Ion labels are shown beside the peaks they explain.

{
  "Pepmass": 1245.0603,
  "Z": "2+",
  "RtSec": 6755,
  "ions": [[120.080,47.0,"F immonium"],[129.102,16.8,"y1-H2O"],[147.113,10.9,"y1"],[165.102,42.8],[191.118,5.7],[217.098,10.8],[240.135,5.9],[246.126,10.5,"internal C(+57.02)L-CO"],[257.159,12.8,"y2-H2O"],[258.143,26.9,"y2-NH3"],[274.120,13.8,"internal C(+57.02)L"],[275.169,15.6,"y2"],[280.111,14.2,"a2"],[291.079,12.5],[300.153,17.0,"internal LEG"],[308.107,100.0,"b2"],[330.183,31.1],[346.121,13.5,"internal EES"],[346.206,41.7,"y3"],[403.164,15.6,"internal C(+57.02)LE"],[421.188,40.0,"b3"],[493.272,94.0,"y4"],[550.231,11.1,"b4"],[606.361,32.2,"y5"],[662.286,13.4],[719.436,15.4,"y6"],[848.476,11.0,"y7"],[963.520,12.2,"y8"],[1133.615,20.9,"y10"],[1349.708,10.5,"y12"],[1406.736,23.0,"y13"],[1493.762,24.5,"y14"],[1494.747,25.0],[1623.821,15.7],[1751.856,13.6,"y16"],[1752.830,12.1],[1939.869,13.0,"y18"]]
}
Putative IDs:
#1 FC(+57.02)LEGMEESGSEGLDELIFAQK [secure, 99%]
Calculated mass: 2488.1138 Da
Mass error: -3.1 ppm
Share of listed intensity explained: 79%
Bonds covered: 16 of 21
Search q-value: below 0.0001
Source protein: Cytosolic non-specific dipeptidase (Cndp2, Q6Q0N1)
Precursor neutral mass: 2488.106 Da
Residues the ladder does not order: F1-C2, G5-M6, S11-E12, G13-L14

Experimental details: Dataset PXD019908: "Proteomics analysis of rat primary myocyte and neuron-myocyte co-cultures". The sample material stems from Rattus norvegicus. Proteolysis was carried out with trypsin. Instrument of acquisition: Q Exactive.